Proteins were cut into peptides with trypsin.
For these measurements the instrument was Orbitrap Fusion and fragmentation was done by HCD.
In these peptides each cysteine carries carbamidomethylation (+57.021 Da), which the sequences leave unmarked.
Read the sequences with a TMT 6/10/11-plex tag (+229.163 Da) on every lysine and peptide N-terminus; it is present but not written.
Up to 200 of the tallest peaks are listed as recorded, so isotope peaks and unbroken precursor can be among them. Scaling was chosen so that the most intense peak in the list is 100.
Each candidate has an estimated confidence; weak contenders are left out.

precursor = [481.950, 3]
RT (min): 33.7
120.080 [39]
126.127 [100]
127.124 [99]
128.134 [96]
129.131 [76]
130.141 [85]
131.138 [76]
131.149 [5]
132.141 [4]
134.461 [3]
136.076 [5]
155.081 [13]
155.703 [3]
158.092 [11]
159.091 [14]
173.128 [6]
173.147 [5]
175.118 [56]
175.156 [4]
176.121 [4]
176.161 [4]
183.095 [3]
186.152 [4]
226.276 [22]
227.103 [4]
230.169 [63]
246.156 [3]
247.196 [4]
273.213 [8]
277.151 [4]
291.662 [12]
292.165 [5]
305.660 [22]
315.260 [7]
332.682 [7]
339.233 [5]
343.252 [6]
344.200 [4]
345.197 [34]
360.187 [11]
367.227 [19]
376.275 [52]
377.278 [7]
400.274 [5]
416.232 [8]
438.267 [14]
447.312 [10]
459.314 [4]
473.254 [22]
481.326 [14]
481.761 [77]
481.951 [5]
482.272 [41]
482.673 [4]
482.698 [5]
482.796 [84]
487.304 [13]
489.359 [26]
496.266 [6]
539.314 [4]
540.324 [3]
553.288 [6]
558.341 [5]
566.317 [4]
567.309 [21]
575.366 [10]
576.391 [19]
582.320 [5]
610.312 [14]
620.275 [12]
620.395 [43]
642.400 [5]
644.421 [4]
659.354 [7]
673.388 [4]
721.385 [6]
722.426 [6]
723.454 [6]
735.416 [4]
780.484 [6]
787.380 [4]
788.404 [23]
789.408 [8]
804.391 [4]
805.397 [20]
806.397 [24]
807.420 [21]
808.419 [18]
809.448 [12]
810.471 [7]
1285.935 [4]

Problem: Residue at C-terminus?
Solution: Lysine (K).

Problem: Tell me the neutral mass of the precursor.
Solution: 1442.828 Da, found by subtracting 1.00728 from the m/z and multiplying the difference by 3.

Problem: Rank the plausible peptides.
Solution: HAEPGFSLK [99%]

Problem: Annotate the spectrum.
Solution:
tag reporter 126.13
tag reporter 127.12
tag reporter 128.13
tag reporter 130.14
tag reporter 129.13
tag reporter 131.14
whole tag 230.17
y1+ 376.28
imm. F 120.08
y2+ 489.36
b3+ 567.31
b1+ 367.23
y3+ 576.39
b2+ 438.27
y1+ iso1 377.28
b4++ 332.68
y4+ 723.45
b5+ 721.39
y5+ 780.48
parent+++ 481.95
tag reporter 131.15
a1+ 339.23
tag reporter iso1 132.14
y8++ 539.31

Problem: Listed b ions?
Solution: b1, b2, b3, b4 and b5.

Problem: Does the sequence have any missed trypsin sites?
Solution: No site was missed.

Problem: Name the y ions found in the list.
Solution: y1, y2, y3, y4, y5 and y8.

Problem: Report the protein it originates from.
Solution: Membrane-associated tyrosine- and threonine-specific cdc2-inhibitory kinase (PKMYT1, Q99640), residues 34 to 42.